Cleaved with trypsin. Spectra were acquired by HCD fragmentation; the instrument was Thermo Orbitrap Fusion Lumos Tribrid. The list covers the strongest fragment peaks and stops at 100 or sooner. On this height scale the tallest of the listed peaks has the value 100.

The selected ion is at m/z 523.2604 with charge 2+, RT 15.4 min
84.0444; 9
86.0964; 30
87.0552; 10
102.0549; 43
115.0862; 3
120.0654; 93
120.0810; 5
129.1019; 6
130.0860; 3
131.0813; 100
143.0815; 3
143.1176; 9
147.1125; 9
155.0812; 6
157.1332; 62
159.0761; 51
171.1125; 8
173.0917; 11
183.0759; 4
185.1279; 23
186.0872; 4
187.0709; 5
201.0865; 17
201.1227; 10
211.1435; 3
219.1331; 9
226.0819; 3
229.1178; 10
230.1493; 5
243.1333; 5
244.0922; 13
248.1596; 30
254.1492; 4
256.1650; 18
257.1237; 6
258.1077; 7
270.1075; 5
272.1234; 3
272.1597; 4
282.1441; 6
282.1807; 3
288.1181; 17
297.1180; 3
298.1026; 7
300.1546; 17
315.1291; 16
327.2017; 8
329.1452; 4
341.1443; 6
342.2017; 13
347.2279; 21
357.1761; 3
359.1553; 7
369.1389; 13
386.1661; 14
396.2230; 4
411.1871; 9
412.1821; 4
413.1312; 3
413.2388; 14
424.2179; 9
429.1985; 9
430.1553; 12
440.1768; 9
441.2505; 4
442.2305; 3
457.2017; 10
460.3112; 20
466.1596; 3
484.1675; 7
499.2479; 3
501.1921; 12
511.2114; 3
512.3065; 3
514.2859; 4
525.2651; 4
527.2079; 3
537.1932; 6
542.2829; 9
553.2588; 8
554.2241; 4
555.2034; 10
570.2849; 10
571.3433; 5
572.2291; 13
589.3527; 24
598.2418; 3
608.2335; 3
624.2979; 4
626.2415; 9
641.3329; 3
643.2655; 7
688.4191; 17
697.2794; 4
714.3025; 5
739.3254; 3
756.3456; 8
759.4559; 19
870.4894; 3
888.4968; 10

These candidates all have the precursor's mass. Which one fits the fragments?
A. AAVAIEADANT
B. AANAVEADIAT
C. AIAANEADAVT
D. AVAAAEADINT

Choose C, AIAANEADAVT.

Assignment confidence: very high
Peaks accounted for: imm. E-H2O 84.0444, imm. L/I 86.0964, imm. N 87.0552, y1-H2O 102.0549, y1 120.0654, a2 157.1332, b2 185.1279, y2-H2O 201.1227, y2 219.1331, b3 256.1650, internal-AAN 257.1237, internal-ADA 258.1077, y3-H2O 272.1597, internal-ANE-H2O 297.1180, internal-ANE 315.1291, b4 327.2017, internal-ADAV 357.1761, internal-AANE 386.1661, b5-NH3 424.2179, internal-NEAD 430.1553, b6-NH3 553.2588, b6 570.2849, b7-NH3 624.2979, b8-NH3 739.3254, b8 756.3456